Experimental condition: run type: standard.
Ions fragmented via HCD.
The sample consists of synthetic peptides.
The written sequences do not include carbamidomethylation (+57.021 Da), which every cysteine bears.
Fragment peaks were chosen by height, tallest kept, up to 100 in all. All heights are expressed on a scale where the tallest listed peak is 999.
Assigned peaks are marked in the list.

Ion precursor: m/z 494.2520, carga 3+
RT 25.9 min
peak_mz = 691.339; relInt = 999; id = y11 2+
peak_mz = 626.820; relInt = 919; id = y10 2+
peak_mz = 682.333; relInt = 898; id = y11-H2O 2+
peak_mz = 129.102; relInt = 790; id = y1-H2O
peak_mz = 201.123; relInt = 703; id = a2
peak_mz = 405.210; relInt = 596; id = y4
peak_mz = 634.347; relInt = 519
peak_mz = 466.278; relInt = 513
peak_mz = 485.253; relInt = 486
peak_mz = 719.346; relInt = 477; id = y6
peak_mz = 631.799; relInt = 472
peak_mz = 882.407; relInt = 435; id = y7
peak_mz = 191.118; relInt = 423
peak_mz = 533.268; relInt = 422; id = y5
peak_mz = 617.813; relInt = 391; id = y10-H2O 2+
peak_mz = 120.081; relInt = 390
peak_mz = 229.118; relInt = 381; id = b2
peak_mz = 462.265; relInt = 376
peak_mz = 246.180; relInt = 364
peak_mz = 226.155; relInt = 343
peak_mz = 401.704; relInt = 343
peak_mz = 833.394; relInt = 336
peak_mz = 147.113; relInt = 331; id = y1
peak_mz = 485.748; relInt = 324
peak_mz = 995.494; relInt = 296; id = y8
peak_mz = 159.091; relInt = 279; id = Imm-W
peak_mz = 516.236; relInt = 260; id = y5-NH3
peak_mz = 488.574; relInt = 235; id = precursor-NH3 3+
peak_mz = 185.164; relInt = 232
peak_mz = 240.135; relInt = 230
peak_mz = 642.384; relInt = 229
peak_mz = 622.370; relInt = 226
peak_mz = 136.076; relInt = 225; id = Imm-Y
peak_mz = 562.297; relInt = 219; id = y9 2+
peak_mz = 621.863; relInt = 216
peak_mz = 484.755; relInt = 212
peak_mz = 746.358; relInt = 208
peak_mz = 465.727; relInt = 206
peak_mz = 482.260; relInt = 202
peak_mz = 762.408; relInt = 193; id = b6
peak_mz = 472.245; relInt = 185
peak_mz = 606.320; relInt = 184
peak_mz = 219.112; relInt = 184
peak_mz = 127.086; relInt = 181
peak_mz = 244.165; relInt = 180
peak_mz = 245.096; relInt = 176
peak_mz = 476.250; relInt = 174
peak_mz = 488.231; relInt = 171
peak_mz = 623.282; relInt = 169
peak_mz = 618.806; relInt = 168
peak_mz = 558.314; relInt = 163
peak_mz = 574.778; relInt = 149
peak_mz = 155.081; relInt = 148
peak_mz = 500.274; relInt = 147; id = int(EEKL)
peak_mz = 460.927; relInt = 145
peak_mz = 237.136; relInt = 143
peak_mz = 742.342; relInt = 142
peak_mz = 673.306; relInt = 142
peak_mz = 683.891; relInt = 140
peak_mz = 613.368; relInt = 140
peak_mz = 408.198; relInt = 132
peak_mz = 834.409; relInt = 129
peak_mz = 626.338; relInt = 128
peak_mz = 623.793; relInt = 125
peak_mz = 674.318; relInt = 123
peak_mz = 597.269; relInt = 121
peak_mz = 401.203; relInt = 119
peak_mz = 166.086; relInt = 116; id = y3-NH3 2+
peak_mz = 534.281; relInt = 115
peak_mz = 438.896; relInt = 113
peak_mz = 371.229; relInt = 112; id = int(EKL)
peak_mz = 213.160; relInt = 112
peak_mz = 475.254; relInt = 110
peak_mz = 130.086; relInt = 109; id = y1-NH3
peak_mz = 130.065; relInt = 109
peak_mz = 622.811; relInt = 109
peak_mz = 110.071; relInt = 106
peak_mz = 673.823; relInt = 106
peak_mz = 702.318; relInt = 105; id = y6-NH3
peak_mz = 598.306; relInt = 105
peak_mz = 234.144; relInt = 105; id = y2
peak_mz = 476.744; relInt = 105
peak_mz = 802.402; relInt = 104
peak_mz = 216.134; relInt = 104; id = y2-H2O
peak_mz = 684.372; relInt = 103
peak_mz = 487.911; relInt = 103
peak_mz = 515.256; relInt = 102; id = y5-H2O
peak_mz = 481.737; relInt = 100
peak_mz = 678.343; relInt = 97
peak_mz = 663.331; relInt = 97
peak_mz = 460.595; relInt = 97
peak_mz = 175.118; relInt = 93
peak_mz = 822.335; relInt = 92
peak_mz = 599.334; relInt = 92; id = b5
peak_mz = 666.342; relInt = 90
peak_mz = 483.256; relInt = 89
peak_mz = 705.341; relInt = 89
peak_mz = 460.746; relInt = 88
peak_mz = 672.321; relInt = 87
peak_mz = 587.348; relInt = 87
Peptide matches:
1. VEEKLYWQGNSK (very high)
Modified residues: none
Calculated mass: 1479.7358 Da
Bonds covered: 10 of 11